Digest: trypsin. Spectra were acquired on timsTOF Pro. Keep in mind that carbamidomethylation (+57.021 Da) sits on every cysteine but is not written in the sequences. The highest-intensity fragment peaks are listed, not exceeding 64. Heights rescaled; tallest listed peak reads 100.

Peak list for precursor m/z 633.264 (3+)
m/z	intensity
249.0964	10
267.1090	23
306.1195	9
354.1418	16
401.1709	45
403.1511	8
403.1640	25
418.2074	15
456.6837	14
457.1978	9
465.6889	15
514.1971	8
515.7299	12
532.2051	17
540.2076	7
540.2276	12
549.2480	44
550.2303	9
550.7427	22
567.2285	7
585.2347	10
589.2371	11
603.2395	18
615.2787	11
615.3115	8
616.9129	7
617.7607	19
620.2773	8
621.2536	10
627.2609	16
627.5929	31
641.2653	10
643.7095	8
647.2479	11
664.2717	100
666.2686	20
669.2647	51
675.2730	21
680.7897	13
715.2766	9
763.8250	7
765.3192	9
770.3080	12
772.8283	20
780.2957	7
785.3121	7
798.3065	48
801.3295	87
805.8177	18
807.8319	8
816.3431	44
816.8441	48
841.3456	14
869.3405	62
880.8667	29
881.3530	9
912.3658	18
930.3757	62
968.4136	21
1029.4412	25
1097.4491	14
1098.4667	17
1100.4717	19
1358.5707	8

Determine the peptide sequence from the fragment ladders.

The neutral mass of the precursor (m/z 633.264, 3+) is 1896.770 Da.

Reading the y ions from the C-terminus, with water plus a proton (19.018) as the start:
y ion 418.2074: +399.1896 = an unresolved gap
y ion 549.2480: +131.0406 = M
y ion 664.2717: +115.0237 = D
y ion 801.3295: +137.0578 = H
y ion 930.3757: +129.0462 = E
y ion 1029.4412: +99.0655 = V
y ion 1100.4717: +71.0305 = A
y ion 1358.5707: +258.0990 = a mass that would fit E + E
Between the last y ion and the whole peptide (MH+): 539.21 = an unresolved gap

b ions, from the N-terminus, starting at a proton (1.007):
b2 267.1090: +266.1017 = a gap that fits E + H (order open)
b3 354.1418: +87.0328 = S
b4 540.2276: +186.0858 = W
b5 669.2647: +129.0371 = E
b6 798.3065: +129.0418 = E
b7 869.3405: +71.0340 = A
b8 968.4136: +99.0731 = V
b9 1097.4491: +129.0355 = E

What the steps support is (266.1017 Da)SWEEAVEHDM(399.1896 Da); they leave the rest open.

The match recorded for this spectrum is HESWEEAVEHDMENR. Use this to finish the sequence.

Gap 266.1017 -> HE (266.102)
Gap 399.1896 -> ENR (399.187)
Whole peptide: calculated 1896.770 Da, measured 1896.770.

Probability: 99%
Peak identities: 418.2074 (y3) | 549.2480 (y4) | 664.2717 (y5) | 801.3295 (y6) | 401.1709 (y6 2+) | 930.3757 (y7) | 465.6889 (y7 2+) | 1029.4412 (y8) | 1100.4717 (y9) | 550.7427 (y9 2+) | 1358.5707 (y11) | 772.8283 (y12 2+) | 816.3431 (y13 2+) | 880.8667 (y14 2+) | 267.1090 (b2) | 354.1418 (b3) | 540.2276 (b4) | 669.2647 (b5) | 798.3065 (b6) | 869.3405 (b7) | 968.4136 (b8) | 1097.4491 (b9) | 617.7607 (b10 2+) | 675.2730 (b11 2+) | 647.2479 (y5-NH3) | 912.3658 (y7-H2O) | 456.6837 (y7-H2O 2+) | 763.8250 (y12-H2O 2+) | 807.8319 (y13-NH3 2+) | 249.0964 (b2-H2O) | 780.2957 (b6-H2O) | 666.2686 (b11-H2O 2+) | 641.2653 (a5) | 770.3080 (a6) | 841.3456 (a7) | 627.2609 (precursor-H2O 3+) | 627.5929 (precursor-NH3 3+) | 403.1640 (internal ESW) | 532.2051 (internal ESWE) | 816.8441 (y13 2+ iso1)